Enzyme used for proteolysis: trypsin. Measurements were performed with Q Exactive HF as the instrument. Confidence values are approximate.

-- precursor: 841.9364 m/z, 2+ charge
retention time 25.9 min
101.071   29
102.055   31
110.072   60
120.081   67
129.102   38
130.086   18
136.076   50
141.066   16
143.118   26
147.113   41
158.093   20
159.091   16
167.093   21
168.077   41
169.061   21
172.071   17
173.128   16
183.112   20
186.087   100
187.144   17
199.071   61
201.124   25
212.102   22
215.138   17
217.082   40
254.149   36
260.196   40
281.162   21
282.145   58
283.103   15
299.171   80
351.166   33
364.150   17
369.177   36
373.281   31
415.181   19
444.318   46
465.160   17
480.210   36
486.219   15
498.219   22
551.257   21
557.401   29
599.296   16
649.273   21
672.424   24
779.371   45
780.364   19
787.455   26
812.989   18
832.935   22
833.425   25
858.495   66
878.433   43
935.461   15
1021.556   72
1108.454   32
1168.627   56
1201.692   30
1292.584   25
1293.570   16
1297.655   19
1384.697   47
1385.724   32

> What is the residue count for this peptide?
15 amino acid residues.

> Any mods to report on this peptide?
No, none.

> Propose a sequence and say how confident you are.
  QGISEFYADDIALLK	almost certain, 99%

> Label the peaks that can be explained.
101.071 is a1; 102.055 is imm E; 120.081 is imm F; 129.102 is y1-H2O; 130.086 is y1-NH3; 136.076 is imm Y; 147.113 is y1; 158.093 is a2; 168.077 is b2-H2O; 169.061 is b2-NH3; 173.128 is internal IS-CO; 183.112 is internal IS-H2O; 186.087 is b2; 199.071 is internal SE-H2O; 201.124 is internal IS; 217.082 is internal SE; 260.196 is y2; 281.162 is b3-H2O; 282.145 is b3-NH3; 299.171 is b3; 364.150 is internal SEF; 369.177 is b4-NH3; 373.281 is y3; 415.181 is internal ADDI; 444.318 is y4; 465.160 is internal YADD; 498.219 is b5-NH3; 557.401 is y5; 672.424 is y6; 787.455 is y7; 832.935 is precursor-H2O++; 833.425 is precursor-NH3++; 858.495 is y8; 1021.556 is y9; 1108.454 is b10-H2O; 1168.627 is y10; 1292.584 is b12-H2O; 1293.570 is b12-NH3; 1297.655 is y11; 1384.697 is y12

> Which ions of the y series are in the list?
y1, y2, y3, y4, y5, y6, y7, y8, y9, y10, y11 and y12.